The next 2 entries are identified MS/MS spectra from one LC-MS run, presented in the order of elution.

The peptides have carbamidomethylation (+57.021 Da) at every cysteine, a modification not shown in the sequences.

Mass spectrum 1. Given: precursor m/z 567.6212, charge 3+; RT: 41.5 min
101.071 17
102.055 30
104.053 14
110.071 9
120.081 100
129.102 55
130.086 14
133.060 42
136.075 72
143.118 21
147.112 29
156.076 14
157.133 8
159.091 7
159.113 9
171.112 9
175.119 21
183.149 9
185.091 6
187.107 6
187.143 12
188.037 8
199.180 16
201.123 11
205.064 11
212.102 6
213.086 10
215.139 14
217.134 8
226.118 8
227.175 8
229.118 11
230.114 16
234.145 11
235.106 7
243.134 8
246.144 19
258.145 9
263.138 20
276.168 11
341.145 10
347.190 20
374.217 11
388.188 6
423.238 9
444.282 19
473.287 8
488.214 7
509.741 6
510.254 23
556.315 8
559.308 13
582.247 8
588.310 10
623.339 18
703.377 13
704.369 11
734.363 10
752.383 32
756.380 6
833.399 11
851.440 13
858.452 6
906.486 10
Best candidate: FKFPQDSVELYAEK, probability 0.98
Assignments: 101.071 [imm Q] | 102.055 [imm E] | 120.081 [imm F] | 129.102 [y1-H2O] | 130.086 [y1-NH3] | 136.075 [imm Y] | 147.112 [y1] | 258.145 [y2-H2O] | 276.168 [b2] | 341.145 [int. PQD] | 347.190 [y3] | 423.238 [b3] | 488.214 [int. FPQD] | 510.254 [y4] | 623.339 [y5] | 734.363 [y6-H2O] | 752.383 [y6] | 851.440 [y7]

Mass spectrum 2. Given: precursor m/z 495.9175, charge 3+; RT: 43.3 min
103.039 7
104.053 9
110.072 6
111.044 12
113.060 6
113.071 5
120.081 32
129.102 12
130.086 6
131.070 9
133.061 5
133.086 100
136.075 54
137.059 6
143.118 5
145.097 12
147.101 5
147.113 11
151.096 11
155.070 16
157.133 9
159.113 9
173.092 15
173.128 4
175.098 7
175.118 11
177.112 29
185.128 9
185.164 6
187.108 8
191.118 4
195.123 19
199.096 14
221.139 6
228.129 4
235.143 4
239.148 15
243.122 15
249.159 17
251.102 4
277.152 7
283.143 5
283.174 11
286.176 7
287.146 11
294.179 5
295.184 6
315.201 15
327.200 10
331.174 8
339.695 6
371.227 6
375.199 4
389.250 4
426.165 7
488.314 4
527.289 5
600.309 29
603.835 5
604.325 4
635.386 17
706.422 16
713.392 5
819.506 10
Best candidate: LAFYDYIGNNPAK, probability 0.90
Assignments: 120.081 [imm F] | 129.102 [y1-H2O] | 130.086 [y1-NH3] | 136.075 [imm Y] | 147.113 [y1] | 157.133 [a2] | 185.128 [b2] | 315.201 [y3] | 426.165 [int. FYD] | 600.309 [y6] | 713.392 [y7]
Likely also present: TALAFVTLR, 2+, precursor 496.30. Ions: 173.092 [b2] | 175.118 [y1] | 286.176 [b3] | 389.250 [y3] | 635.386 [y5] | 706.422 [y6] | 819.506 [y7]

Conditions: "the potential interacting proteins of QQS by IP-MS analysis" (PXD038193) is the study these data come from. Derived from Arabidopsis thaliana. Sample conditions: material: anthers; time: flower stage 12-15; genotype: QQS overexpression (35S:QQS-GFP); extract: anti-GFP immunoprecipitation. Proteins were proteolysed with trypsin. Data were collected with HCD fragmentation on LTQ.